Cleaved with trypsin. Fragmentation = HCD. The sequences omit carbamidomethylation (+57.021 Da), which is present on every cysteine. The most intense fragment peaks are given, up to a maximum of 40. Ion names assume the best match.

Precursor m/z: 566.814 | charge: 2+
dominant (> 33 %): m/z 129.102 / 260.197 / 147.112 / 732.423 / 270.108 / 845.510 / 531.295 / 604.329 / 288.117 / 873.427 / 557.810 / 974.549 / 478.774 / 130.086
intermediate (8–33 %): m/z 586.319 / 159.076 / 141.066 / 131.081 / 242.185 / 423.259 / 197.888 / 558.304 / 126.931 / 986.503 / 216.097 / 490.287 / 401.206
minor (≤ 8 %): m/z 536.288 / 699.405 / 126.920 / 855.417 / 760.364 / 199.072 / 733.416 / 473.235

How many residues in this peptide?
It has 10 residues.

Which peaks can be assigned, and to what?
m/z 147.112: y1 +K
m/z 260.197: y2 +L
m/z 490.287: y4 +TE
m/z 604.329: y5 +N
m/z 732.423: y6 +K
m/z 845.510: y7 +L
m/z 423.259: y7²⁺
m/z 974.549: y8 +E
m/z 531.295: y9²⁺ +S
m/z 159.076: b2 +AS
m/z 288.117: b3 +E
m/z 401.206: b4 +L
m/z 873.427: b8
m/z 986.503: b9 +L
m/z 129.102: y1-H2O
m/z 130.086: y1-NH3
m/z 242.185: y2-H2O
m/z 586.319: y5-H2O
m/z 478.774: y8-H2O²⁺
m/z 141.066: b2-H2O
m/z 270.108: b3-H2O
m/z 855.417: b8-H2O
m/z 131.081: a2
m/z 557.810: parent-H2O²⁺
m/z 558.304: parent-NH3²⁺
m/z 216.097: internal-NT
m/z 473.235: internal-KNTE

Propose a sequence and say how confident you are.
  ASELKNTELK | 0.99

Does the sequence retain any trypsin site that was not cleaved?
After K5; 1 in total.